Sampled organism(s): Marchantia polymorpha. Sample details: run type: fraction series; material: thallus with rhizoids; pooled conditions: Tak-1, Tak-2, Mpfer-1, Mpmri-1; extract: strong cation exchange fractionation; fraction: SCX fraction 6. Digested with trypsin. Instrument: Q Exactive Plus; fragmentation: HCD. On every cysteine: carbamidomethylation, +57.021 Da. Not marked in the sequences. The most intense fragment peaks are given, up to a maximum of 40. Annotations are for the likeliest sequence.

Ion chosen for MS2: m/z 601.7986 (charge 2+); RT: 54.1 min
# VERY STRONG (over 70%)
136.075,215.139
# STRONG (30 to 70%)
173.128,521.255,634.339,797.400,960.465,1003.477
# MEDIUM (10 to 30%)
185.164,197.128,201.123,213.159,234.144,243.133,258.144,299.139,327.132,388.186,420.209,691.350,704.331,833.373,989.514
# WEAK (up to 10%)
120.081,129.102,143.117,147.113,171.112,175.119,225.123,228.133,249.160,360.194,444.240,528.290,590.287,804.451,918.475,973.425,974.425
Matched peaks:
136.075  immonium Y
215.139  a2
634.339  y6
521.255  y5
960.465  y8
797.400  y7
243.133  b2
420.209  y4
299.139  int(YY-CO)
234.144  y2
388.186  b3-H2O
327.132  int(YY)
129.102  y1-H2O
147.113  y1
225.123  b2-H2O
Assignment: EIYYITGESK
Reliability: 99%
Not ruled out: none in contention
Formula: C55H83N11O19
Monoisotopic mass: 1201.5867 Da
Mass error: -3.3 ppm
Backbone bonds with an ion: 7 of 9
Observed mass: 1201.583 Da